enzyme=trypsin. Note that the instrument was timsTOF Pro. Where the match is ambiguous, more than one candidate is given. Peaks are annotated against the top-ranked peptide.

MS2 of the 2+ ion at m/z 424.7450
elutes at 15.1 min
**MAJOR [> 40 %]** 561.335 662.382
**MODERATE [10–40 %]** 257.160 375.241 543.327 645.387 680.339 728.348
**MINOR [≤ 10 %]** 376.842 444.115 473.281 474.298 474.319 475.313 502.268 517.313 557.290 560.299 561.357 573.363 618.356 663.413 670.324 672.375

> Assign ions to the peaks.
375.241 = y_3 +TVR; 474.298 = y_4 +V; 561.335 = y_5 +S; 662.382 = y_6 +T; 257.160 = y_2-17; 543.327 = y_5-18; 557.290 = b_6-18

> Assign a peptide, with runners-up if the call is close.
SVTSVTVR 99%

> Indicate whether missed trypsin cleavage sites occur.
No site was missed.

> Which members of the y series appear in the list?
y3, y4, y5 and y6.

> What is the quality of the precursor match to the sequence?
Referenced to the computed m/z of 424.7454, the error is -1.0 ppm.

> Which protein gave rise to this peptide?
NAD kinase (nadK, Q57DH4), residues 230 to 237.